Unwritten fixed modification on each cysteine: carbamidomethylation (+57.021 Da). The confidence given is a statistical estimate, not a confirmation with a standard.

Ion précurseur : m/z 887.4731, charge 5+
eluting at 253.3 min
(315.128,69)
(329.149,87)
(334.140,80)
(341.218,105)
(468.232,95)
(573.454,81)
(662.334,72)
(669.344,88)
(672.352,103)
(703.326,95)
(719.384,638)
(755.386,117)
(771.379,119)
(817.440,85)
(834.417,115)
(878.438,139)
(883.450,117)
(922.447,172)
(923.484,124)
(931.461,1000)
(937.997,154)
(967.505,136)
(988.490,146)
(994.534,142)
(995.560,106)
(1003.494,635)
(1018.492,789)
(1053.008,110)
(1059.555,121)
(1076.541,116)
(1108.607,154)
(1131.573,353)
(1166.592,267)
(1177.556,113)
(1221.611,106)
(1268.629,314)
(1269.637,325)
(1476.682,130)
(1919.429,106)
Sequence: VFAENKEIQKLAEQFVLLNLVYETTDKHLSPDGQYVPR with an M+1 precursor
How sure: highly likely
Mods: none
Protein: Anterior gradient protein 2 homolog (AGR2, O95994)
Location: 90-127
Organism: Homo sapiens
Matched peaks:
(315.128,69) internal AEN
(329.149,87) unknown
(334.140,80) unknown
(341.218,105) internal LLN
(468.232,95) unknown
(573.454,81) unknown
(662.334,72) unknown
(669.344,88) unknown
(672.352,103) unknown
(703.326,95) unknown
(719.384,638) y6+
(755.386,117) unknown
(771.379,119) unknown
(817.440,85) unknown
(834.417,115) y7+
(878.438,139) unknown
(883.450,117) unknown
(922.447,172) unknown
(923.484,124) unknown
(931.461,1000) y8+
(937.997,154) b16++
(967.505,136) unknown
(988.490,146) unknown
(994.534,142) b17++
(995.560,106) unknown
(1003.494,635) y17++
(1018.492,789) y9+
(1053.008,110) y18++
(1059.555,121) b9+
(1076.541,116) unknown
(1108.607,154) unknown
(1131.573,353) y10+
(1166.592,267) y20++
(1177.556,113) unknown
(1221.611,106) unknown
(1268.629,314) y11+
(1269.637,325) y11+ isotope
(1476.682,130) unknown
(1919.429,106) unknown

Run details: organism=Homo sapiens. Recorded for this sample: material: colon mucosa biopsy; clinical group: rheumatoid arthritis, gastrointestinal healthy; method: label-free LC-MS/MS, Q Exactive Plus, positive DDA. Enzyme: trypsin. The spectra were recorded with HCD fragmentation.